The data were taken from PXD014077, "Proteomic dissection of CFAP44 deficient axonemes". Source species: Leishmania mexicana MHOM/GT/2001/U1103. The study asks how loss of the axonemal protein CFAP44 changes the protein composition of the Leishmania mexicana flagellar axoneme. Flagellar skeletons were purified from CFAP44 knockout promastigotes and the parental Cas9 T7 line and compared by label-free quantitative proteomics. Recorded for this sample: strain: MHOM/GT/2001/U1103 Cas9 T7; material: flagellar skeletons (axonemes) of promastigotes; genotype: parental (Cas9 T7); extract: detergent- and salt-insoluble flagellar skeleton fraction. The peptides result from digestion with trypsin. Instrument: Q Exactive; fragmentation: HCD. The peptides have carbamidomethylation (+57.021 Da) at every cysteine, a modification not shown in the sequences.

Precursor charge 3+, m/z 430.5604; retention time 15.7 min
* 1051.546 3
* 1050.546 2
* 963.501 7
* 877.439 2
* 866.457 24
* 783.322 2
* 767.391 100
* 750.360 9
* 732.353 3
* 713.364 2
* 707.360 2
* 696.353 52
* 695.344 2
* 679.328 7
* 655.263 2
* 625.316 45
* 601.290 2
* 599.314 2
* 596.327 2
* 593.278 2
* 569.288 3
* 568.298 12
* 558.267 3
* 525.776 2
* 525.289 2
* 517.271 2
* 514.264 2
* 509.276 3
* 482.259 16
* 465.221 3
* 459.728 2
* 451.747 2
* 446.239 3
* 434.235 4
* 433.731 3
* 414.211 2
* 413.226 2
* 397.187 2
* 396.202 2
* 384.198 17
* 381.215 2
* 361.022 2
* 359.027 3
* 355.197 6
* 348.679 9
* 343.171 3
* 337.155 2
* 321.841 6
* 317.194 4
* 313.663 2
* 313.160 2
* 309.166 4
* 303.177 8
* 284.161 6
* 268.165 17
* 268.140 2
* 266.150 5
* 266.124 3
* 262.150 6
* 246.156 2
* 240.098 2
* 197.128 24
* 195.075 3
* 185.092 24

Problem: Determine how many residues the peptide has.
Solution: Residues: 13.

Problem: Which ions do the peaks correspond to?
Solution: 767.391 [y7], 696.353 [y6], 625.316 [y5], 866.457 [y8], 185.092 [int(PS)], 197.128 [int(PV)], 384.198 [y7²⁺], 268.165 [int(PVA)], 482.259 [y9²⁺], 568.298 [y4], 750.360 [y7-NH3], 348.679 [y6²⁺], 303.177 [y2], 963.501 [y9], 679.328 [y6-NH3], 284.161 [int(SPV)], 355.197 [int(SPVA)], 266.150 [int(SPV-H2O)], 433.731 [y8²⁺], 266.124 [int(HQ)], 413.226 [y3-H2O], 525.776 [y10²⁺], 414.211 [y3-NH3], 313.160 [y5²⁺], 1050.546 [y10], 381.215 [int(PSPV)]

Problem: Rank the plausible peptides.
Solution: {"AAPSPVAAGHQQR": "99%"}